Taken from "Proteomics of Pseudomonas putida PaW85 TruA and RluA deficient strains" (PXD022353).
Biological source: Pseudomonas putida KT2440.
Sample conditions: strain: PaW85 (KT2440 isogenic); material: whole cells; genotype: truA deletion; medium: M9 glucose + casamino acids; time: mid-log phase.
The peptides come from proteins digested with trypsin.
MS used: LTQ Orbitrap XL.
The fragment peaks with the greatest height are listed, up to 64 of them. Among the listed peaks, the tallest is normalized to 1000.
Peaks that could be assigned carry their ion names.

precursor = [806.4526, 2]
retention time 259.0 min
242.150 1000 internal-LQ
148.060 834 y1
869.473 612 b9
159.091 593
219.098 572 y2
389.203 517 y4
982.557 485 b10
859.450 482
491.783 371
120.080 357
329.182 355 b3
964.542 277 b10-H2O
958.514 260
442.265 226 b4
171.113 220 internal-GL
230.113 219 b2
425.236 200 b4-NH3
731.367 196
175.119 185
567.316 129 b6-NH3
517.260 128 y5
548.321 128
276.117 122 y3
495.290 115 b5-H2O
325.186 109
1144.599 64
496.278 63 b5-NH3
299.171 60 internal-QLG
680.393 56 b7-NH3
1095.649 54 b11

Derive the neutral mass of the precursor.
Take the m/z, subtract 1.00728, multiply what remains by 2, and you get 1610.891 Da.

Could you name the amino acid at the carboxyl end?
E, glutamate.

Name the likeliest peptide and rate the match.
QTVIAALDGLLQLGAE (99%)

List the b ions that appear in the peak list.
b2, b3, b4, b9, b10 and b11.

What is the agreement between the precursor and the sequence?
With a calculated m/z of 806.4512, the error comes to +1.7 ppm.